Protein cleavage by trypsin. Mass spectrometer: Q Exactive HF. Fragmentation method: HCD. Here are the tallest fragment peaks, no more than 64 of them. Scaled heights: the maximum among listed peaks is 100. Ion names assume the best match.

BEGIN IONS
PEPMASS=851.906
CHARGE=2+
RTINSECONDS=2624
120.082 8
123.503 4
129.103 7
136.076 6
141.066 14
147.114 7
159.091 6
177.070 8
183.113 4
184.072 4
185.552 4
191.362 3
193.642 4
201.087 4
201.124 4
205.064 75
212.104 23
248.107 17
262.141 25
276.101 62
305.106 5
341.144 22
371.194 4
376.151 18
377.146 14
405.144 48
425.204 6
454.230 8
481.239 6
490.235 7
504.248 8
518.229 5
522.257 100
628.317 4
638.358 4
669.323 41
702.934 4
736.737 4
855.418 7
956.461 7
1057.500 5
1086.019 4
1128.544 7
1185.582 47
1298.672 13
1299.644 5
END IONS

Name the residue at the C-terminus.
It is lysine (K).

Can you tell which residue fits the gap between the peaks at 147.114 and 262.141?
The gap amounts to 115.027; the matching residue is aspartate (D) at residue mass 115.027.

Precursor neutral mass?
Neutral mass: 1701.797 Da; formula: (m/z − 1.00728) × 2.

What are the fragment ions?
120.082 = Imm-F, 129.103 = y1-18, 136.076 = Imm-Y, 141.066 = b2-64, 147.114 = y1, 177.070 = a2, 201.087 = internal AE, 205.064 = b2, 212.104 = b3-64, 248.107 = a3, 262.141 = y2, 276.101 = b3, 341.144 = b4-64, 371.194 = internal GAEI, 376.151 = internal PYD, 377.146 = a4, 405.144 = b4, 425.204 = y3, 454.230 = b5-64, 490.235 = a5, 504.248 = y4-18, 518.229 = b5, 522.257 = y4, 669.323 = y5, 855.418 = y7, 956.461 = y8, 1128.544 = y10, 1185.582 = y11, 1298.672 = y12

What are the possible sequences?
M(ox)GAEIGATTSVFPYDK
Conf.: confident

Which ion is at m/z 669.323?
The m/z 669.323 peak is y5, meaning the last 5 residues (FPYDK), charge 1+.

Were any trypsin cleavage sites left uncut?
No missed cleavages.

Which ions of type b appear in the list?
b2, b3, b4 and b5.